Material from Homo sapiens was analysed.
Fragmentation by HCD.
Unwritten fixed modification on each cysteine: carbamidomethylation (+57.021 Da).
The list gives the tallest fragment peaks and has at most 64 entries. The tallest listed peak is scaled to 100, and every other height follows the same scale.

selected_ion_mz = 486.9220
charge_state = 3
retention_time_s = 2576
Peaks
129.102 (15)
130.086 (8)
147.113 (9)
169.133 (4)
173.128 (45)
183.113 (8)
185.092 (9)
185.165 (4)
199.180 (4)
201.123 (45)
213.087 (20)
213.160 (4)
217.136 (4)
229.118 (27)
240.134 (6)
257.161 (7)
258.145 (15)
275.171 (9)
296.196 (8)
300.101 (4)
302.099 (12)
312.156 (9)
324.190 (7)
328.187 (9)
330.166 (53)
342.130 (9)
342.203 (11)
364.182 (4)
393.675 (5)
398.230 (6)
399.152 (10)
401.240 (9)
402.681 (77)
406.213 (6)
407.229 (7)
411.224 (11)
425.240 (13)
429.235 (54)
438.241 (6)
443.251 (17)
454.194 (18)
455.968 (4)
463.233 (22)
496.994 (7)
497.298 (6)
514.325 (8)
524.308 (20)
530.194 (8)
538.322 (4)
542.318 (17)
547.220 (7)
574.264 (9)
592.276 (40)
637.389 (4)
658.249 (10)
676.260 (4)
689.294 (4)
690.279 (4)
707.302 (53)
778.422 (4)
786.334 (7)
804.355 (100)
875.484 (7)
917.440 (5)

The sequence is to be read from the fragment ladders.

Given a precursor m/z of 486.9220 and a charge of 3+, the neutral mass equals 1457.744 Da.

y series from the C-terminal end, starting value H2O + H+ (19.018):
y1 147.113: +128.095 = K
y2 275.171: +128.058 = Q
y3 406.213: +131.042 = M
y4 463.233: +57.020 = G
y5 592.276: +129.043 = E
y6 707.302: +115.026 = D
y7 804.355: +97.053 = P
y8 917.440: +113.085 = L/I
Difference between MH+ and the last y ion: 541.31 = a gap, not read here

From the N-terminus, the b series, with one proton (1.007) as its origin:
b2 201.123: +200.116 = possibly L/I + S, or T + V (order not shown)
b3 330.166: +129.043 = E
b4 429.235: +99.069 = V
b5 542.318: +113.083 = L/I

These steps get as far as [200.116 Da]EVLLPDEGMQK, leaving the gaps open. Each L may be isoleucine.

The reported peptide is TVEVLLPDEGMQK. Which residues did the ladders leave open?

Gap 200.116 -> TV (200.116)
Its calculated mass is 1457.744 Da, and the precursor gives 1457.744.

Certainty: 0.99
Peak assignments:
y1-18	129.102
y1-17	130.086
y1	147.113
a2	173.128
b2-18	183.113
internal-PD-28	185.092
internal-VL-28	185.165
b2	201.123
internal-PD	213.087
internal-VL	213.160
internal-VE	229.118
y2-18	257.161
y2-17	258.145
y2	275.171
internal-DEG	302.099
b3-18	312.156
internal-EVL-18	324.190
internal-VEV	328.187
b3	330.166
internal-PDE	342.130
internal-EVL	342.203
y7-18(2+)	393.675
internal-PDEG	399.152
a4	401.240
y7(2+)	402.681
y3	406.213
b4-18	411.224
b4	429.235
y4	463.233
a5	514.325
b5-18	524.308
internal-PDEGM	530.194
b5	542.318
y5-18	574.264
y5	592.276
b6-18	637.389
internal-PDEGMQ	658.249
y6-18	689.294
y6-17	690.279
y6	707.302
y7	804.355
y8	917.440